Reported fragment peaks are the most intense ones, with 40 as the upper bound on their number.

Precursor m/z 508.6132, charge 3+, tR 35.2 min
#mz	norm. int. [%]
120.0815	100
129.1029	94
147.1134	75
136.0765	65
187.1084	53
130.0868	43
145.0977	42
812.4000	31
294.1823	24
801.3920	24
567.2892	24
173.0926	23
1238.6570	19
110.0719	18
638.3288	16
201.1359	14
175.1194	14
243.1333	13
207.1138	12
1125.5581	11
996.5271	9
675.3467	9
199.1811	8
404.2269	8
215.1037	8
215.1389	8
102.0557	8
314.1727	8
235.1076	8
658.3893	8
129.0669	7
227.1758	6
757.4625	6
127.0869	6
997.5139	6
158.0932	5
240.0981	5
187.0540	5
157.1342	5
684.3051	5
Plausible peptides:
1. TAILEALHERENK	99%
Modifications: none | Precursor mass error: +4.9 ppm | Share of listed intensity explained: 46% | Bond coverage: 7 of 12 | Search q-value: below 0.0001 | Protein match: PTS sugar transporter subunit IIA (fruA, A0A0B7GQS5)
Fragment matches: 147.1134 y1; 675.3467 y5; 812.4000 y6; 996.5271 y8; 1125.5581 y9; 1238.6570 y10; 173.0926 b2; 129.1029 y1-H2O; 130.0868 y1-NH3; 145.0977 a2; 314.1727 LEA internal; 102.0557 imm. E; 110.0719 imm. H
Probable co-eluting peptide: DVYAYTGAR [z=2] - 175.1194 y1; 215.1037 b2; 404.2269 y4; 567.2892 y5; 638.3288 y6; 801.3920 y7

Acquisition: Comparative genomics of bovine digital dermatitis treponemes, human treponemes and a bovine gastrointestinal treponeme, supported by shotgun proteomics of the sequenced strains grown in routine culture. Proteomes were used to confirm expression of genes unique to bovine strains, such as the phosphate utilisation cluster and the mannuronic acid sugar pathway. Conditions of this sample: material: cell pellet. Digestion was done with trypsin. Instrument | Q Exactive.